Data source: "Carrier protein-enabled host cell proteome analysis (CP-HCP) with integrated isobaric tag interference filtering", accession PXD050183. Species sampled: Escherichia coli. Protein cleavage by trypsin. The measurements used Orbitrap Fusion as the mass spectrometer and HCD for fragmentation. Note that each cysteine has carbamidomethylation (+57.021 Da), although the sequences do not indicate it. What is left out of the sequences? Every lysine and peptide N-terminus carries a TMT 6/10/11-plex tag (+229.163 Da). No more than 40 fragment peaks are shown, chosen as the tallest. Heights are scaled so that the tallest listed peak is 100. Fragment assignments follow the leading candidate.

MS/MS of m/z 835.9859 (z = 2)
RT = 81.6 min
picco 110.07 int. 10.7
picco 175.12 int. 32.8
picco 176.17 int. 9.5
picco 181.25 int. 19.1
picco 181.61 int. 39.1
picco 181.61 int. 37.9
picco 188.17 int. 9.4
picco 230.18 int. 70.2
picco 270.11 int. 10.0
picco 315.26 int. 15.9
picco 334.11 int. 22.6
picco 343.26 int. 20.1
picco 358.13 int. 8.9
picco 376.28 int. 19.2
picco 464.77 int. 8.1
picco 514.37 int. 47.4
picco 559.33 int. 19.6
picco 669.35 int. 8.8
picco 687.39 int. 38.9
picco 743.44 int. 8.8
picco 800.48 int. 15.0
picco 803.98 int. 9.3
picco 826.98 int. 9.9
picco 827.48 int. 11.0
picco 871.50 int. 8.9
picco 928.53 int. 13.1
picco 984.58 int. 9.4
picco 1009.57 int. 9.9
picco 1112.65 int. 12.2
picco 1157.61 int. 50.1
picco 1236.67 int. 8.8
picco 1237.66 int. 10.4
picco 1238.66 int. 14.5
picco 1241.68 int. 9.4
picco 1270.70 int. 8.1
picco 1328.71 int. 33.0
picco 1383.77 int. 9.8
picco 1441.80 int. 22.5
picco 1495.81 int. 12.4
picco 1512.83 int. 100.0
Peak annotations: 175.12 = y1 +R, 514.37 = y4 +LLL, 743.44 = y6 +ND, 871.50 = y7 +Q, 984.58 = y8 +I, 1112.65 = y9 +Q, 1241.68 = y10 +E, 1328.71 = y11 +S, 343.26 = b1 +L, 559.33 = b3 +SE, 687.39 = b4 +Q, 800.48 = b5 +I, 928.53 = b6 +Q, 1157.61 = b8 +ND, 1270.70 = b9 +L, 1383.77 = b10 +L, 315.26 = a1, 826.98 = prec-H2O²⁺, 827.48 = prec-NH3²⁺, 358.13 = int. QND
Ranked matches:
* LSEQIQNDLLLR [confident]
Modifications: only the fixed ones | Elemental formula: C70[13C]4H128N19[15N]O23 | Precursor error: +0.4 ppm | Bonds covered: 10 of 11 | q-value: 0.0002 | Protein: Putative acyl-CoA dehydrogenase AidB (aidB, P33224) | Protein's organism: Escherichia coli